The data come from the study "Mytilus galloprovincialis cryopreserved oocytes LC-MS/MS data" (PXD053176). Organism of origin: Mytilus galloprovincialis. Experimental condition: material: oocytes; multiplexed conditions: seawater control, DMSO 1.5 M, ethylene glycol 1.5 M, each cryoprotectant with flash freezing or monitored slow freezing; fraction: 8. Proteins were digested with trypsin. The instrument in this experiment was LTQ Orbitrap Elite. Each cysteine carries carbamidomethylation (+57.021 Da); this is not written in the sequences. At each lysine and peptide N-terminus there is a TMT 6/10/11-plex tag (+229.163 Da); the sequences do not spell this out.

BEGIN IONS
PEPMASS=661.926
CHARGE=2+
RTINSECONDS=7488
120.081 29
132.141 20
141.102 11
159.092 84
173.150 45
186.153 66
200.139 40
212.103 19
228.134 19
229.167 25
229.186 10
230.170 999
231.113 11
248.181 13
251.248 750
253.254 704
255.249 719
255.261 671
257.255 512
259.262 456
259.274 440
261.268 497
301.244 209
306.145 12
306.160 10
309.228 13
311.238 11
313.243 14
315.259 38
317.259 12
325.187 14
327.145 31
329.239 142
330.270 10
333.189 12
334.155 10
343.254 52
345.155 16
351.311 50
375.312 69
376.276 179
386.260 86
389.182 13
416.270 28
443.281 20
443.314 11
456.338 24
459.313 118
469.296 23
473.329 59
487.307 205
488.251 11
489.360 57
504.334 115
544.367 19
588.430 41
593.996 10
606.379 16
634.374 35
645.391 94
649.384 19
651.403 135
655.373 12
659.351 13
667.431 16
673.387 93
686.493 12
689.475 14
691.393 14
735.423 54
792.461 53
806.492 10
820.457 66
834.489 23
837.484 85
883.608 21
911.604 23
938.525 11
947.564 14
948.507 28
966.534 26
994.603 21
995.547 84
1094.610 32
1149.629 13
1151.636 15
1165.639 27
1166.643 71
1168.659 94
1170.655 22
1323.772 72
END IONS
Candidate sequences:
  VSAFTVIK [fairly confident]
Chemical formula: C57[13C]8H109N11[15N]2O15
Calculated monoisotopic mass: 1321.8375 Da
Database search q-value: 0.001
Organism: Mytilus galloprovincialis
Order not fixed by the main ion series: none
Ion assignments: y1 = 376.276; y2 = 489.360; y3 = 588.430; y4 = 689.475; y7 = 994.603; b1 = 329.239; b2 = 416.270; b3 = 487.307; b4 = 634.374; b5 = 735.423; b6 = 834.489; b7 = 947.564; b3-H2O = 469.296; a1 = 301.244; a3 = 459.313; a4 = 606.379; a6 = 806.492; immonium F = 120.081; tag ion = 230.170
Probably co-isolated: VGTWFQK (2+), giving b2 = 386.260; y2 = 504.334; y3 = 651.403; b4 = 673.387; b5 = 820.457; y4 = 837.484; y5 = 938.525; b6 = 948.507; y6 = 995.547